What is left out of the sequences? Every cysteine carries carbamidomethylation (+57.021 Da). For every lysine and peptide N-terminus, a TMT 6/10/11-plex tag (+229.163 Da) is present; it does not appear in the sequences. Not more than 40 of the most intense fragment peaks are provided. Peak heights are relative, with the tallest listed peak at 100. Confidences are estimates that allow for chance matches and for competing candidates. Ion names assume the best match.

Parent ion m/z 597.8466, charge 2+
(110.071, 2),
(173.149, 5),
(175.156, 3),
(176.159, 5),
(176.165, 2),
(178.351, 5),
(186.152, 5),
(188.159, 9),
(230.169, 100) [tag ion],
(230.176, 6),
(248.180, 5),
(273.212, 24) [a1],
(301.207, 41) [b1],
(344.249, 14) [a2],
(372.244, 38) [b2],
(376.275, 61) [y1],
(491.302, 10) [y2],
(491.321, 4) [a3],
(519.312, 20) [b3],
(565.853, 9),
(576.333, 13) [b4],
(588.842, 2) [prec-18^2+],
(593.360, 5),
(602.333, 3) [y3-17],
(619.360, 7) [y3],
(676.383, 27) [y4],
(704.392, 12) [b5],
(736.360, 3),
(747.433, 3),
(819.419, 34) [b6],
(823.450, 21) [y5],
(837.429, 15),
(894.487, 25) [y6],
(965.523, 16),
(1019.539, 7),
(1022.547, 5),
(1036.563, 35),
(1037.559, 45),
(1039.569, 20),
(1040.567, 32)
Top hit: AAFGQDK [99%]
Calculated mass: 1193.6810 Da
Explained intensity: 65%
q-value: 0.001
Precursor neutral mass: 1193.679 Da
Termini: one end was not made by the enzyme

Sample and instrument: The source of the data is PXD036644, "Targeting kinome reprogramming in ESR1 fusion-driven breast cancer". Organisms in this study: Homo sapiens and Mus musculus. Conditions of this sample: material: patient-derived xenograft tumor; clinical group: ER-positive breast cancer; fraction: 04. Digestion: trypsin. Recorded with HCD fragmentation (instrument: LTQ Orbitrap).